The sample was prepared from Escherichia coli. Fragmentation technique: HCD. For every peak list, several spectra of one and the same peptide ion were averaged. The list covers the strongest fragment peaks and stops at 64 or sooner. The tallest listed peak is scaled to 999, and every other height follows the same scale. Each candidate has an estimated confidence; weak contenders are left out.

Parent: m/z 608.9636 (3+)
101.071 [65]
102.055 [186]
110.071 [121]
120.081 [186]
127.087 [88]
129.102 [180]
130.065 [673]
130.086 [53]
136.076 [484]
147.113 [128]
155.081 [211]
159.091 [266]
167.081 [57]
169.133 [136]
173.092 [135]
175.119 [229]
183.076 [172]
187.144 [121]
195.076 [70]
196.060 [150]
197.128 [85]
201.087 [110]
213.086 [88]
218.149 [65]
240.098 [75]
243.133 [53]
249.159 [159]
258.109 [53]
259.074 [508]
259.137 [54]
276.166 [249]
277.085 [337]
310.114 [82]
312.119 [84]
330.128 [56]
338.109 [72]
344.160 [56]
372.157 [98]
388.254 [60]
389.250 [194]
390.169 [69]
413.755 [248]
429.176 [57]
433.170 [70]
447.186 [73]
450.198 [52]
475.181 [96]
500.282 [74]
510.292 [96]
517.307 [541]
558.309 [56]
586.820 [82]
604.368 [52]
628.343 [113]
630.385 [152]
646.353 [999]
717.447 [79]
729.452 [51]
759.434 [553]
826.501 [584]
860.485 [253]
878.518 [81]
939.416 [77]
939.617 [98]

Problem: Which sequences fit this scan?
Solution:
  EAEYK(carb)DWTIEQITR | 0.99

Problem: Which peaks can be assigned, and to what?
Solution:
Imm-Q 101.071
a1 102.055
Imm-Y 136.076
Imm-W 159.091
a2 173.092
y1 175.119
b2-H2O 183.076
b2 201.087
internal EQ-H2O 240.098
internal IE 243.133
internal EQ 258.109
y2-NH3 259.137
y2 276.166
b3-H2O 312.119
b3 330.128
y3 389.250
internal YK(carb)D 450.198
b4-H2O 475.181
y4-NH3 500.282
y4 517.307
y5-H2O 628.343
y5 646.353
y6 759.434
y7 860.485

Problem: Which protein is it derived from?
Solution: Tryptophanase (tnaA, P0A853), residues 242 to 255.